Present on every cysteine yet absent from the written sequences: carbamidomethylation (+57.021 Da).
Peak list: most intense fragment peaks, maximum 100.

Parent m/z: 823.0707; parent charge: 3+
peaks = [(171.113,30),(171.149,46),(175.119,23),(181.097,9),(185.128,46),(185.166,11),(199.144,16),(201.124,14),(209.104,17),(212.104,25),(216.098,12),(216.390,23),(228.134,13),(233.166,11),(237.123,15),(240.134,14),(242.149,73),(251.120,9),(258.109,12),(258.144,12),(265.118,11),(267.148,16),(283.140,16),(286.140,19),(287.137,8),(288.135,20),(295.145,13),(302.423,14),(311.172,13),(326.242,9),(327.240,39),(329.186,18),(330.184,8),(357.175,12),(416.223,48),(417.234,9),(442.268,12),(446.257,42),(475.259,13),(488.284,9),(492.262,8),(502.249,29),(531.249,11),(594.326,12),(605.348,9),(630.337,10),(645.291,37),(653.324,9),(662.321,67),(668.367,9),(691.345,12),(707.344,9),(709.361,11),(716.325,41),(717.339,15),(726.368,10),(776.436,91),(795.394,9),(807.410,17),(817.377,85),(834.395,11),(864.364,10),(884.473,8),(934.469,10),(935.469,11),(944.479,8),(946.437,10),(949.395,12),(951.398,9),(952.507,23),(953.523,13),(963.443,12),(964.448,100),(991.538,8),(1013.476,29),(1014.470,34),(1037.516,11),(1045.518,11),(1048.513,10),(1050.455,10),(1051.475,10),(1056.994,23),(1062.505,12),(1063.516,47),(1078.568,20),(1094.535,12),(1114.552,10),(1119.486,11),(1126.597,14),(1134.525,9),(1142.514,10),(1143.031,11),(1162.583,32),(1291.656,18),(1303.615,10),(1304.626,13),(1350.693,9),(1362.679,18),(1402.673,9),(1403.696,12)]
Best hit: ALGISPFHEH[Oxidation]AEVVFTANDSGPR (low); ALGISPFH[Oxidation]EHAEVVFTANDSGPR (very low); ALGISP[Oxidation]FHEHAEVVFTANDSGPR (very low)
The site of the modification is ambiguous.
Observed mass: 2466.190 Da
Fragment annotation for the leading candidate: 964.448 [y9]; 817.377 [y8]; 242.149 [b3]; 416.223 [y4]; 1063.516 [y10]; 185.128 [b2]; 716.325 [y7]; 645.291 [y6]; 1162.583 [y11]; 1013.476 [y18++]; 1056.994 [y19++]; 952.507 [b9]; 175.119 [y1]; 1362.679 [y13]; 240.134 [int GIS-H2O]; 442.268 [b5]; 258.144 [int GIS]; 935.469 [b9-H2O M+1]; 531.249 [y5]; 1045.518 [y10-H2O]; 934.469 [b9-H2O]; 946.437 [y9-H2O]; 668.367 [b7-H2O]; 653.324 [b12++]; 287.137 [int TAN]

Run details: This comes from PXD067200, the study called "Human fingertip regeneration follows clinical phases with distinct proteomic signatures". The biological source of the sample is Homo sapiens. Sample details: material: wound fluid; clinical group: fingertip amputation wound; treatment: silicone finger cap. Digestion protease: trypsin. The mass spectrometer was Q Exactive HF.